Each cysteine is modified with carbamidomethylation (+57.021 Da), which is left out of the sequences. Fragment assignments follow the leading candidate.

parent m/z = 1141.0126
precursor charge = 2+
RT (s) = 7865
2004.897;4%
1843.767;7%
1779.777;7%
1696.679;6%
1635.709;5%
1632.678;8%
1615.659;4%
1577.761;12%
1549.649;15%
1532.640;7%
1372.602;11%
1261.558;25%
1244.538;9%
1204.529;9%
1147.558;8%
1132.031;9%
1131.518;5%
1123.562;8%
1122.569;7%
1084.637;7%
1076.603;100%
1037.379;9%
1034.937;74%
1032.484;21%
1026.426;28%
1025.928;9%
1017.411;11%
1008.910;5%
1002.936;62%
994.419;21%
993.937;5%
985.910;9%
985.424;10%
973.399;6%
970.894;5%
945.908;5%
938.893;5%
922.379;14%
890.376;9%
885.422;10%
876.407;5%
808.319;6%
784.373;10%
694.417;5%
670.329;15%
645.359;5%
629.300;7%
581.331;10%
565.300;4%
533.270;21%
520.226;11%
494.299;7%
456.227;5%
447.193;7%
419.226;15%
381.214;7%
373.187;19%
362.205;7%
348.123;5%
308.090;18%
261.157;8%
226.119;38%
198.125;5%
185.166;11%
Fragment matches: 261.157: y3, 362.205: y4, 419.226: y5, 533.270: y6, 670.329: y7, 784.373: y8, 885.422: y9, 1032.484: y10, 1204.529: y12, 1261.558: y13, 1549.649: y15, 1696.679: y16, 1843.767: y17, 922.379: y17++, 1034.937: y19++, 1244.538: y13-NH3, 1372.602: y14-NH3, 1632.678: y16-CH4SO, 890.376: y17-CH4SO++, 1002.936: y19-CH4SO++, 1025.928: y19-H2O++, 1026.426: y19-NH3++, 185.166: a2, 373.187: internal-PQF, 520.226: internal-PQFM(ox), 808.319: internal-PQFM(ox)CQ
Proposed peptide: VIPQFM(ox)CQGGDFTNHNGTGGK [99%]
Molecular formula: C96H145N29O32S2 | Calculated mass: 2280.0052 Da | Error: +2.4 ppm | Explained intensity: 52% | Backbone bonds with an ion: 14 of 20 | Precursor neutral mass: 2280.011 Da

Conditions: The sample material stems from Danio rerio. The sample: material: whole brain homogenate. The proteins underwent trypsin digestion. The experiment used Q Exactive as its mass spectrometer.